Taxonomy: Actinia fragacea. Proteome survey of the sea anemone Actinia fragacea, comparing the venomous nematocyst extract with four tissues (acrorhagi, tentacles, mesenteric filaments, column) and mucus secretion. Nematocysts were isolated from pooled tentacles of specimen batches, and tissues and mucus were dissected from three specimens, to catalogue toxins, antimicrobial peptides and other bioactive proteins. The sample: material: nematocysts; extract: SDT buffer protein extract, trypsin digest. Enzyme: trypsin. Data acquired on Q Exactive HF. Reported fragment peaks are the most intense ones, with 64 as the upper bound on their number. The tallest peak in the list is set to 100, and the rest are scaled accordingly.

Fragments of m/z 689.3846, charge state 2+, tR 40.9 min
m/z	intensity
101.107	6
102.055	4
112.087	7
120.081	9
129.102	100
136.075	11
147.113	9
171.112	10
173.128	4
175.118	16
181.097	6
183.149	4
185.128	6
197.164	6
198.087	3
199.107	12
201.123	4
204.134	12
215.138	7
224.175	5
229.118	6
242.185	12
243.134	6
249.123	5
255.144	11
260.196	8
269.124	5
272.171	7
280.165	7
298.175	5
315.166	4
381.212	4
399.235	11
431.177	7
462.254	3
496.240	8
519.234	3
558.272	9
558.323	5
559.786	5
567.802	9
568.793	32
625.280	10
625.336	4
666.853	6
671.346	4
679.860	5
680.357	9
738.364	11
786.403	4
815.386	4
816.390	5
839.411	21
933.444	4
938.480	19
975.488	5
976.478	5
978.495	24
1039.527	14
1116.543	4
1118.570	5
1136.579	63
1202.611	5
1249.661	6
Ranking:
- KLPTVTLEYEGK: near certain
Error: -0.4 ppm; Intensity explained: 58%; Bonds covered: 10 of 11; Precursor neutral mass: 1376.755 Da; Order taken from the database: Y9-E10
What each peak is: 129.102 [y1-H2O], 1136.579 [y10], 568.793 [y10++], 839.411 [y7], 938.480 [y8], 1039.527 [y9], 204.134 [y2], 242.185 [b2], 738.364 [y6], 136.075 [immonium Y], 625.280 [y5], 147.113 [y1], 496.240 [y4], 280.165 [int. PTV-H2O], 1249.661 [y11], 101.107 [a1], 298.175 [int. PTV], 1118.570 [y10-H2O], 224.175 [b2-H2O], 559.786 [y10-H2O++], 625.336 [y11++], 315.166 [y3-H2O], 102.055 [immonium E]